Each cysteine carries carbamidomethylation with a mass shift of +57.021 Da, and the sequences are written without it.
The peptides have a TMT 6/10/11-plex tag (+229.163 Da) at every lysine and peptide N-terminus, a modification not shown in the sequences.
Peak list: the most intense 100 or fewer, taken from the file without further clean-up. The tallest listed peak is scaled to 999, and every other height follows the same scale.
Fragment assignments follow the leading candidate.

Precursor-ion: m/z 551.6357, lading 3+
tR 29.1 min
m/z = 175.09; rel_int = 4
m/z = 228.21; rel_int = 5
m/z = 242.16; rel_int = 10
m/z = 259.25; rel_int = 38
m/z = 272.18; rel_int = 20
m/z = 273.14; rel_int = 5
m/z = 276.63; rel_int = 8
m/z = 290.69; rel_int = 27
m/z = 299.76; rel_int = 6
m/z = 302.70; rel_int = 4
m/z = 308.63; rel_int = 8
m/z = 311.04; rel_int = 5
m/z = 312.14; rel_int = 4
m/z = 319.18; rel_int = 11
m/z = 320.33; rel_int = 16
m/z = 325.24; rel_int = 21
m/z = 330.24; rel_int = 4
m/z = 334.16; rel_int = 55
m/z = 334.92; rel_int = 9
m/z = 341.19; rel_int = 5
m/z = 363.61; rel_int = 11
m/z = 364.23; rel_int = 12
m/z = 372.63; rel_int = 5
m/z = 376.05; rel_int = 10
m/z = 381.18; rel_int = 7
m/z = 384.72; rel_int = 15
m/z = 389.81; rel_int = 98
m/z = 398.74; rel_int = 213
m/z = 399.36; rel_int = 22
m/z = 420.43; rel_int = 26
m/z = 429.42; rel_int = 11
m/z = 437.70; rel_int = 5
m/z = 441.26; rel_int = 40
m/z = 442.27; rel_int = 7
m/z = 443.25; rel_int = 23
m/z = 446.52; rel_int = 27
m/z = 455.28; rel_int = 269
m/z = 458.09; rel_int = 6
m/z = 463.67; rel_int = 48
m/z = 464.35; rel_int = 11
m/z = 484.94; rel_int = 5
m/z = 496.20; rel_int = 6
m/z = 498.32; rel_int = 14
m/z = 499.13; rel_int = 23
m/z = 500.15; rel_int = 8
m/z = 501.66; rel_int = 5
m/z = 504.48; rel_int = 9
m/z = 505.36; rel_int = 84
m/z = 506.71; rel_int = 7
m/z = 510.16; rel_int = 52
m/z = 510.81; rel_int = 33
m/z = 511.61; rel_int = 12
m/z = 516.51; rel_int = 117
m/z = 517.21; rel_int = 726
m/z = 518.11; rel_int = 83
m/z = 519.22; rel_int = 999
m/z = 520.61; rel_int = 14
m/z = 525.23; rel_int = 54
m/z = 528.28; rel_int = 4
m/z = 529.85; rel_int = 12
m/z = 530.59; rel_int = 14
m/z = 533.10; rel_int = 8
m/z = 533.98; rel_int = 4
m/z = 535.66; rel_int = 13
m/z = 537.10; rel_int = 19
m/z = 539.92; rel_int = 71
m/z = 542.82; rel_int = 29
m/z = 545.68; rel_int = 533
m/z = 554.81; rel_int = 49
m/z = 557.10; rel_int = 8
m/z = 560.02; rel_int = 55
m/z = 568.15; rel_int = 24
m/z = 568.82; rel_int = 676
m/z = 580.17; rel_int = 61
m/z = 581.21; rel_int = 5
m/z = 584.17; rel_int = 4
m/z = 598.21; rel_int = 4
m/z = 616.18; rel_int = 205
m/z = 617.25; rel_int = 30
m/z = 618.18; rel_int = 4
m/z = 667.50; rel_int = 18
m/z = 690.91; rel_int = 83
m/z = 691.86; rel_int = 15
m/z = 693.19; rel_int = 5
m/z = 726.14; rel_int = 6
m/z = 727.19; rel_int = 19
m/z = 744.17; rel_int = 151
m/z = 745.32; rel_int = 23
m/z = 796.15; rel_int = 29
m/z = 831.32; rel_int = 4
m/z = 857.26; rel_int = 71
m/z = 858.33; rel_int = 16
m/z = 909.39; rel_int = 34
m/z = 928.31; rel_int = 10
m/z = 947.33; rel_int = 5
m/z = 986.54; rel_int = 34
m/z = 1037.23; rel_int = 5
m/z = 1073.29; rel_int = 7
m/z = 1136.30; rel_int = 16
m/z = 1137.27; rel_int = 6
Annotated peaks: b7 2+ at 519.22, y5 at 517.21, b8 2+ at 568.82, precursor-H2O 3+ at 545.68, b6 2+ at 455.28, b5 2+ at 398.74, y6 at 616.18, y7 at 744.17, b5-H2O 2+ at 389.81, y5 M+1 at 518.11, y8 at 857.26, b3 at 580.17, b4 2+ at 334.16, b7-H2O 2+ at 510.16, y5 2+ at 259.25, y9 at 986.54, b6 at 909.39, b5 at 796.15, b3 2+ at 290.69, y5-H2O at 499.13, y7 M+1 at 745.32, b2 at 443.25, y8 M+1 at 858.33, y5-H2O M+1 at 500.15, b3 M+1 at 581.21
Putative peptide: VNHSELQVPTSGR (99%)
Modified residues: only the fixed ones; Monoisotopic mass: 1651.8845 Da; Mass error: +0.5 ppm; Share of listed intensity explained: 77%; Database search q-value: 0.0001; From protein: Protein VAC14 homolog (Vac14, Q80WQ2); Neutral mass: 1651.885 Da

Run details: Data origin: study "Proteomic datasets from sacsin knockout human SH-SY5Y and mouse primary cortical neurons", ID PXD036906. The analysed material came from Mus musculus. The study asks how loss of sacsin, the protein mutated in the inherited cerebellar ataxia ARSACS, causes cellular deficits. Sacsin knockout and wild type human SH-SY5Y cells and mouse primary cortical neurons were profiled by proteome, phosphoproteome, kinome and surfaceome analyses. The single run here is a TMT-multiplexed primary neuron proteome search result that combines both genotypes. Protease used: trypsin. For these spectra the fragmentation method was CID. Fragments were measured at unit resolution, so match them within 0.5 m/z.